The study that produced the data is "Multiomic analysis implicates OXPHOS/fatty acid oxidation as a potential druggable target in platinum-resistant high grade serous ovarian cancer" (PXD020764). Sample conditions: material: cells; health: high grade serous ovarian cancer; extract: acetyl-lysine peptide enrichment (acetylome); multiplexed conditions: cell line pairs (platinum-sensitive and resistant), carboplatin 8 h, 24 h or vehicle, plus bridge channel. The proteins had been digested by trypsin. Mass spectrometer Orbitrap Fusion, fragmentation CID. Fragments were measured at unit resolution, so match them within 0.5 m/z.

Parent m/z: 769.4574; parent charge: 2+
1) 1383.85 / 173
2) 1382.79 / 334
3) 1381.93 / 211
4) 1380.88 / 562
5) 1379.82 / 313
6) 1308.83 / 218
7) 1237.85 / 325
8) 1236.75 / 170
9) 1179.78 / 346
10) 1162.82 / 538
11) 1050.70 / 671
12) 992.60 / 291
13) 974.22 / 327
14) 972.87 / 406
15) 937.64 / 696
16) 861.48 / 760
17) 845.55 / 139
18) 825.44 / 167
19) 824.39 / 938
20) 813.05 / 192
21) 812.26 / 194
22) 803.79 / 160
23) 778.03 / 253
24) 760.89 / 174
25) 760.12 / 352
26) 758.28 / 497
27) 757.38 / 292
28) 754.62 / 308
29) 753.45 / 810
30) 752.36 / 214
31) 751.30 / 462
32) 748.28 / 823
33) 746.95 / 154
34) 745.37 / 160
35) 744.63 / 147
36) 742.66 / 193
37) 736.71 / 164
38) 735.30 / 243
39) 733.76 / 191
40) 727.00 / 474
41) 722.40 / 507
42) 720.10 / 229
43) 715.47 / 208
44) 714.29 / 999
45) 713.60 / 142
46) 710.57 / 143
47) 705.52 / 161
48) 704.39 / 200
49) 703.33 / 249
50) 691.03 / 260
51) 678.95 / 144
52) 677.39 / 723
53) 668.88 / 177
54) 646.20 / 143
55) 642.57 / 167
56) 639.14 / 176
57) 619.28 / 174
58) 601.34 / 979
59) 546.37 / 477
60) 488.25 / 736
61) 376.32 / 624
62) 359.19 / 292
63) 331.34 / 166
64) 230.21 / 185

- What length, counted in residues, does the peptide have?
  It contains 8 residues.

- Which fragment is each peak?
  376.32,y1 +K(tmt)
546.37,y2 +K(ac)
677.39,y3 +M
824.39,y4 +F
937.64,y5 +L
1050.70,y6 +L
1179.78,y7 +E
359.19,b1 +(tmt)-E
488.25,b2 +E
601.34,b3 +L
714.29,b4 +L
861.48,b5 +F
992.60,b6 +M
331.34,a1
760.12,p-H2O^2+
715.47,b4 isotope
825.44,y4 isotope

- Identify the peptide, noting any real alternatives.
  1. (tmt)-EELLFMK(ac)K(tmt) [high, 99%]

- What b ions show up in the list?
  b1, b2, b3, b4, b5 and b6.

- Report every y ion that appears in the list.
  y1, y2, y3, y4, y5, y6 and y7.

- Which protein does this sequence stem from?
  Keratin, type I cytoskeletal 18 (KRT18, P05783), residues 208 to 215.